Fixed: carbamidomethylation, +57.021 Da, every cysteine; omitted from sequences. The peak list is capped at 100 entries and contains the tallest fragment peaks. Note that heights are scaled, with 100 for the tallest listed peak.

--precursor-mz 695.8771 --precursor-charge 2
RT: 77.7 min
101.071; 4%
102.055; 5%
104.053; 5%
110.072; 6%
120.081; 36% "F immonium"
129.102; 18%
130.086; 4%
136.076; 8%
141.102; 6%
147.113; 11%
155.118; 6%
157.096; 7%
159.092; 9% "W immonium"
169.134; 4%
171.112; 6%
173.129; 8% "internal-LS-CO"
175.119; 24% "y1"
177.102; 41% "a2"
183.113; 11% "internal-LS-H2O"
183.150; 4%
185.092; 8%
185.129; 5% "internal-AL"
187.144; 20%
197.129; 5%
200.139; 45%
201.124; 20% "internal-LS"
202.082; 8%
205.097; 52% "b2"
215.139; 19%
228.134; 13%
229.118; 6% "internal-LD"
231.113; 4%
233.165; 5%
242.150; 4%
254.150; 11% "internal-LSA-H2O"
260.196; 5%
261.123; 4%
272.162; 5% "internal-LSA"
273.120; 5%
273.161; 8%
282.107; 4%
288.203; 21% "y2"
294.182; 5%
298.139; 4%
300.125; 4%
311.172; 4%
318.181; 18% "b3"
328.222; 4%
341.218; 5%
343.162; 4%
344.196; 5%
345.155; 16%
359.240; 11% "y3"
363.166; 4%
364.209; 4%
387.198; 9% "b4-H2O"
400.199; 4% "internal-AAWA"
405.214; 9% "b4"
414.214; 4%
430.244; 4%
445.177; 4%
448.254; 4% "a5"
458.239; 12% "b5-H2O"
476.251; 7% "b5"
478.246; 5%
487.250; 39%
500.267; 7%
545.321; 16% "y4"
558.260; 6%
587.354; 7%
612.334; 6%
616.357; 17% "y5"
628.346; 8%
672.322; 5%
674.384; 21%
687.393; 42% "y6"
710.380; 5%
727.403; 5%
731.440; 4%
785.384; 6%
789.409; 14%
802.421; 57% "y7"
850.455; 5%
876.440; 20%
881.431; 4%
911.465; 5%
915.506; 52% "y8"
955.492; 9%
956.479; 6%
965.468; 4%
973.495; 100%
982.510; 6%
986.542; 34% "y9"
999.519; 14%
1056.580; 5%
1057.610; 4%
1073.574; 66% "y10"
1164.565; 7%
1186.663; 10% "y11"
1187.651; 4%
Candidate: GFLSALDAAWAIR
P(correct): 99%
Modifications: none
Molecular formula: C65H99N17O17
Mass error: -0.6 ppm
Share of listed intensity explained: 49%
Cleavages seen: 11 of 12
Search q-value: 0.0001
Source protein: F-actin monooxygenase (PSYICH_LOCUS3089, A0A9P0G9X8)
Location: 423-435
Species: Psylliodes chrysocephalus
Neutral mass: 1389.740 Da
Residues whose order the peaks leave open: G1-F2

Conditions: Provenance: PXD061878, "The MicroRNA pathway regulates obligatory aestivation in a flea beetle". Sample: Psylliodes chrysocephalus. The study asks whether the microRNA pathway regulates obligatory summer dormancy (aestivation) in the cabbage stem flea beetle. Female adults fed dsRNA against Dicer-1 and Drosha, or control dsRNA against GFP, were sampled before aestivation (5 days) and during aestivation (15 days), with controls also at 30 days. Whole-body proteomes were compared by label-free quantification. Sample details: material: whole body, adult females (pool of 4). The protease used was trypsin. Spectra from Q Exactive, fragmentation method HCD.